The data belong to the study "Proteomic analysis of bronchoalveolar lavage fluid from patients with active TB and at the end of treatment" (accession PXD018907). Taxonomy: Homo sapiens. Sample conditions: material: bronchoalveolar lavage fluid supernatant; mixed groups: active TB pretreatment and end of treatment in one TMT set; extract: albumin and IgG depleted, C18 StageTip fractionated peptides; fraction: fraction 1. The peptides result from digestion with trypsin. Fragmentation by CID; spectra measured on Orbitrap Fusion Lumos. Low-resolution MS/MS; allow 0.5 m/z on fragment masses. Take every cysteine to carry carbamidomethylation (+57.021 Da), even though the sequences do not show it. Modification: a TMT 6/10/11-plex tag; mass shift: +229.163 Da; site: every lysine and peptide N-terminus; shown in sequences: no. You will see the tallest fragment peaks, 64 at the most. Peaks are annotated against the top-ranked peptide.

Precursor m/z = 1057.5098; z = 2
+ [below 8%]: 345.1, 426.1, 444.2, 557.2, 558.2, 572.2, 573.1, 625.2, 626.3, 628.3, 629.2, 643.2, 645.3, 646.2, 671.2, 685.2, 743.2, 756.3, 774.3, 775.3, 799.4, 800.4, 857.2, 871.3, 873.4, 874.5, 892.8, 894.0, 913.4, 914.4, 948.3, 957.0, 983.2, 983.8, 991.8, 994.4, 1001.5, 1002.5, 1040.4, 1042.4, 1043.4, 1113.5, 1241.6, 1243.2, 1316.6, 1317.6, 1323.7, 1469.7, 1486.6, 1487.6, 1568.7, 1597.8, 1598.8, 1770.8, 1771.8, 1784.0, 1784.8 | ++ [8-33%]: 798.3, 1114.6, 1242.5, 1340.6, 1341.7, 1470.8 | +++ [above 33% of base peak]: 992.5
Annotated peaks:
* 645.3 = y6
* 774.3 = y7
* 873.4 = y8
* 1001.5 = y9
* 1316.6 = y12
* 345.1 = b1
* 557.2 = b3
* 798.3 = b6
* 1042.4 = b8
* 1113.5 = b9
* 1241.6 = b10
* 1340.6 = b11
* 558.2 = b3 M+1
* 646.2 = y6 M+1
* 775.3 = y7 M+1
* 799.4 = b6 M+1
* 1002.5 = y9 M+1
* 1043.4 = b8 M+1
Assignment: DPDAGIDEAQVEQDAQAL - 0.99
Modifications: only the fixed ones; Elemental formula: C85[13C]4H141N22[15N]O36; Calculated mass: 2113.0014 Da; Mass error: +1.7 ppm; Explained intensity: 26%; Backbone bonds with an ion: 8 of 17; Observed mass: 2113.005 Da; Cleavage: one end was not made by the enzyme; Residues the ladder does not order: P2-D3, A4-I6, D7-E8, Q13-L18